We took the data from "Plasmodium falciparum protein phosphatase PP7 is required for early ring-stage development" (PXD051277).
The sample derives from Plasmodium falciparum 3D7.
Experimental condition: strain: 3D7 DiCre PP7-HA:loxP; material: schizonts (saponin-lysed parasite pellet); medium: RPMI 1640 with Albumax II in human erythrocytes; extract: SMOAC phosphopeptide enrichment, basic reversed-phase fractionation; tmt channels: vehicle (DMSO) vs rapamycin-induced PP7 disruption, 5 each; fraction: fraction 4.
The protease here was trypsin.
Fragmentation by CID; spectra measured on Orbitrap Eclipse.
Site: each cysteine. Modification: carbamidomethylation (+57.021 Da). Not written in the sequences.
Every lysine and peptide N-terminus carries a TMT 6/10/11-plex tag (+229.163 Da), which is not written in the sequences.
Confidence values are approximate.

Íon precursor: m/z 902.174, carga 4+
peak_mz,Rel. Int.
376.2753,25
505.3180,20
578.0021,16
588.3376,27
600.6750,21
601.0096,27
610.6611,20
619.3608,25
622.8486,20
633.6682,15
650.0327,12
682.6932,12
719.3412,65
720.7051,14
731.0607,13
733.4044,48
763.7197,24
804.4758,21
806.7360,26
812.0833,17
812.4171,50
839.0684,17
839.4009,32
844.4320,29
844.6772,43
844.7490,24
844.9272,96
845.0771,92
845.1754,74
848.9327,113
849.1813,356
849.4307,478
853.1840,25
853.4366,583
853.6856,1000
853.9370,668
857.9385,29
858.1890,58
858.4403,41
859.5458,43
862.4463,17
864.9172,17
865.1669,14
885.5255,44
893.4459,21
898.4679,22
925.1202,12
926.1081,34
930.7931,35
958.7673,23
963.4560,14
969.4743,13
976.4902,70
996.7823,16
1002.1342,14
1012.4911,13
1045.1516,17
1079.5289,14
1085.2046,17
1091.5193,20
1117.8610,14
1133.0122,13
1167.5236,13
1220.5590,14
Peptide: EASSDKVS[Phospho]KES[Phospho]FNEEDNENNEK
How sure: 85%
Next best: something else (15%)
Formula: C133[13C]16H239N33[15N]4O61P2 | Cleavages seen: 10 of 21 | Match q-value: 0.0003 | Protein match: Repetitive organellar protein (ROPE, O96133) | Measured neutral mass: 3604.667 Da | Order not shown by the fragments: E1-D5, K6-V7, S8-E14
Ion assignments:
376.2753,y1
505.3180,y2
588.3376,b7++
619.3608,y3
622.8486,b8-H3PO4++
719.3412,b5
733.4044,y4
844.4320,y5-H2O
862.4463,y5
976.4902,y6
1091.5193,y7
1220.5590,y8